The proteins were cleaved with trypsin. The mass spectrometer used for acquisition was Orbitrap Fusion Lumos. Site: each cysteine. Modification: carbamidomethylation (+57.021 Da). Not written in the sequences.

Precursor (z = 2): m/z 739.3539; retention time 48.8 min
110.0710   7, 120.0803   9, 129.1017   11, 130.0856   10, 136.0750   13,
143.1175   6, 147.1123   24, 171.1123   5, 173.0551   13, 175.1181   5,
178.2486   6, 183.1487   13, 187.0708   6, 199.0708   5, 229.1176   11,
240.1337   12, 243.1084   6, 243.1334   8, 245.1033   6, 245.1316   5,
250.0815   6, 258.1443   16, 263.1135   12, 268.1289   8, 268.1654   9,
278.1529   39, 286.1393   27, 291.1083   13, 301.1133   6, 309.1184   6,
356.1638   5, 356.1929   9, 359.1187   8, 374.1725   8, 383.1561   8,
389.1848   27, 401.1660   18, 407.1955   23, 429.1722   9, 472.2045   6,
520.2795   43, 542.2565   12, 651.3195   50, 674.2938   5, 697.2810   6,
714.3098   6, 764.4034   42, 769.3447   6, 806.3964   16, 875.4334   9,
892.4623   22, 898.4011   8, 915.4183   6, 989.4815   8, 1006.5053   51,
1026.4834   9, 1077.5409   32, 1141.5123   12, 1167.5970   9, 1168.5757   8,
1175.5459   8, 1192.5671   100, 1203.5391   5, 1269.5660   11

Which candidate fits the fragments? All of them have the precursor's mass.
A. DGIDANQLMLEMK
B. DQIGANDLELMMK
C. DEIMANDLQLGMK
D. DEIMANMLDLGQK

Candidate A. Matched b and y ions by option: 15 for A, 5 for B, 3 for C and 3 for D.

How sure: secure, 99%
Ion assignments: 147.1123 y1+ +K; 278.1529 y2+ +M; 407.1955 y3+ +E; 520.2795 y4+ +L; 651.3195 y5+ +M; 764.4034 y6+ +L; 892.4623 y7+ +Q; 1006.5053 y8+ +N; 1077.5409 y9+ +A; 1192.5671 y10+ +D; 173.0551 b2+ +DG; 286.1393 b3+ +I; 401.1660 b4+ +D; 472.2045 b5+ +A; 714.3098 b7+ +NQ; 129.1017 y1-H2O+; 130.0856 y1-NH3+; 389.1848 y3-H2O+; 875.4334 y7-NH3+; 989.4815 y8-NH3+; 1175.5459 y10-NH3+; 268.1289 b3-H2O+; 383.1561 b4-H2O+; 697.2810 b7-NH3+; 258.1443 a3+; 143.1175 internal GI-CO; 171.1123 internal GI; 187.0708 internal DA; 229.1176 internal ID; 243.1084 internal NQ; 243.1334 internal LE; 245.1316 internal LM; 301.1133 internal DAN; 356.1638 internal MLE-H2O; 356.1929 internal NQL; 374.1725 internal MLE; 429.1722 internal DANQ